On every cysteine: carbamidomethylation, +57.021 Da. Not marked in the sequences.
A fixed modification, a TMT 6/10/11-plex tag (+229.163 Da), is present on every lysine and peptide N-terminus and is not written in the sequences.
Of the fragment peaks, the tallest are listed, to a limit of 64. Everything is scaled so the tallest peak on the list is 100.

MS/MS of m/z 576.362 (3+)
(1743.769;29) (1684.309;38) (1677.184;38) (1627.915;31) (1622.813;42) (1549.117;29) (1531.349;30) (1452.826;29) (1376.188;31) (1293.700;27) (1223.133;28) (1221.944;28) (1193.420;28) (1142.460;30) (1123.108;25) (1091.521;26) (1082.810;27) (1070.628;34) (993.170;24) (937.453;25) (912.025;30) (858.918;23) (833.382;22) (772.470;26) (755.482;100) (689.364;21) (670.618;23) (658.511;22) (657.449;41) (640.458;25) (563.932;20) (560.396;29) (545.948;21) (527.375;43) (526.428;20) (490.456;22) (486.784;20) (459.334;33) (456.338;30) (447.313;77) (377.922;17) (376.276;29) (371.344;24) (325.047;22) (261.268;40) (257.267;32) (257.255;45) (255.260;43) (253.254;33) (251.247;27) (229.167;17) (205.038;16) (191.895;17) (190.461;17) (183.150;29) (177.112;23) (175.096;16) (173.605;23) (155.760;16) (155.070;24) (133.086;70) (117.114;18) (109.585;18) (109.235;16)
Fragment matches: 755.48 b5, 447.31 y2, 527.38 b3, 657.45 y4, 1070.63 b8, 456.34 b2, 376.28 y1, 560.40 y3, 772.47 y5, 640.46 b4
First choice: IIAIDVTDPLAK (firm)
Molecular formula: C74[13C]8H141N15[15N]2O22 | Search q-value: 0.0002 | From protein: Inorganic pyrophosphatase (MGAL_10B029702, A0A8B6HD25) | Position in protein: 205-216 | Protein's organism: Mytilus galloprovincialis | Measured neutral mass: 1726.064 Da | Order taken from the database: I1-I2, V6-T7

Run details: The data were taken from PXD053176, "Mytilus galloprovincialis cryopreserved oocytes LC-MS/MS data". The sample was prepared from Mytilus galloprovincialis. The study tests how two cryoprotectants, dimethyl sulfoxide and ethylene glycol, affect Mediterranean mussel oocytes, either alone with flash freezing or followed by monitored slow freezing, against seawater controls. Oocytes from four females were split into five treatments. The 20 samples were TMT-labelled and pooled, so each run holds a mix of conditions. The sample: material: oocytes; multiplexed conditions: seawater control, DMSO 1.5 M, ethylene glycol 1.5 M, each cryoprotectant with flash freezing or monitored slow freezing; fraction: 6. For digestion, trypsin was used. Acquired on LTQ Orbitrap Elite.